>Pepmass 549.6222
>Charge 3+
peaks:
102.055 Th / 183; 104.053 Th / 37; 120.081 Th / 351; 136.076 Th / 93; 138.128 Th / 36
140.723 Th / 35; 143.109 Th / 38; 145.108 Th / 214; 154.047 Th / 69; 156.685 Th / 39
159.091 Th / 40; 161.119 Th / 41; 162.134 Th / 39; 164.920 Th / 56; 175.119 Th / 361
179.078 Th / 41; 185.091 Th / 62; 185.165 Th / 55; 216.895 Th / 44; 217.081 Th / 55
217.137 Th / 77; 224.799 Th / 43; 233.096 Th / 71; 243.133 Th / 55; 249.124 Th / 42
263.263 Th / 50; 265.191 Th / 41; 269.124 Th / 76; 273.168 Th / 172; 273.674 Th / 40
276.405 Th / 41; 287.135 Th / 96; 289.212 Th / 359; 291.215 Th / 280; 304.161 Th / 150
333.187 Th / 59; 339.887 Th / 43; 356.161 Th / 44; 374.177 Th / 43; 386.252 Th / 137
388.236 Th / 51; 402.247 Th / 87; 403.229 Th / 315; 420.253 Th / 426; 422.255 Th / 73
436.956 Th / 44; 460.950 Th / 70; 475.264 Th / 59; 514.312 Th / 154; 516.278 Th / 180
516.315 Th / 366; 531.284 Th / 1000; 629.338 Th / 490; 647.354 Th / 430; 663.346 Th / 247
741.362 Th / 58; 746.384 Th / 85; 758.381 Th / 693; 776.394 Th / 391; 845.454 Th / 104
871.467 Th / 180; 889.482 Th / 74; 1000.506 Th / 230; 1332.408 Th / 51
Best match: (+144.10)-QLQDELEMLVER [confident]
Molecular formula: C67[13C]3H119N18[15N]O24S
Intensity explained: 50%
Bond coverage: 11 of 11
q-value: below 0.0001
Protein match: 26S proteasome non-ATPase regulatory subunit 2 (Psmd2, Q8VDM4)
Assignments: 102.055 = imm. E | 104.053 = imm. M | 145.108 = tag ion | 175.119 = y1 | 243.133 = EL internal | 273.168 = b1 | 287.135 = y2-NH3 | 304.161 = y2 | 356.161 = LEM-H2O internal | 374.177 = LEM internal | 386.252 = b2 | 403.229 = y3 | 514.312 = b3 | 516.315 = y4 | 629.338 = b4 | 647.354 = y5 | 758.381 = b5 | 776.394 = y6 | 871.467 = b6 | 889.482 = y7 | 1000.506 = b7

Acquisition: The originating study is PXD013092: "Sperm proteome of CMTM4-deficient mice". Sample source (organism): Mus musculus. Sample conditions: material: sperm; itraq mix: Cmtm4 knockout and wild type. The protease here was trypsin. Spectrometer: Q Exactive.